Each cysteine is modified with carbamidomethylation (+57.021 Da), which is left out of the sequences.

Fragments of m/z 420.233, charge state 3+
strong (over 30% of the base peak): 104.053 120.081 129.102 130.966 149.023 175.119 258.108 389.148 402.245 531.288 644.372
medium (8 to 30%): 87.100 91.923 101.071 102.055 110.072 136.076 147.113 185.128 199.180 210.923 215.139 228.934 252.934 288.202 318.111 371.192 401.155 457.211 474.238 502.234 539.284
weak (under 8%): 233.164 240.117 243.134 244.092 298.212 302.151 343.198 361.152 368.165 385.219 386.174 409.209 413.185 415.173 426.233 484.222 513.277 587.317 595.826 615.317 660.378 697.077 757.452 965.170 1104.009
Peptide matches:
1) MGEALLLENLR (confidence 99%)
Modifications: none; Formula: C54H95N15O17S; Bonds covered: 8 of 10; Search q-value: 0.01; Measured neutral mass: 1257.677 Da; Stretches of unproven order: M1-E3
Peak labels: 102.055 is imm. E, 104.053 is imm. M, 175.119 is y1, 258.108 is int GEA, 288.202 is y2, 298.212 is int ALL, 318.111 is b3, 361.152 is a4, 371.192 is int GEAL, 385.219 is y3-NH3, 389.148 is b4, 402.245 is y3, 474.238 is a5, 484.222 is b5-H2O, 502.234 is b5, 513.277 is y4-H2O, 531.288 is y4, 587.317 is a6, 615.317 is b6, 644.372 is y5, 757.452 is y6

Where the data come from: Enzymatic digestion was performed using trypsin. The peptides were measured on Q Exactive HF.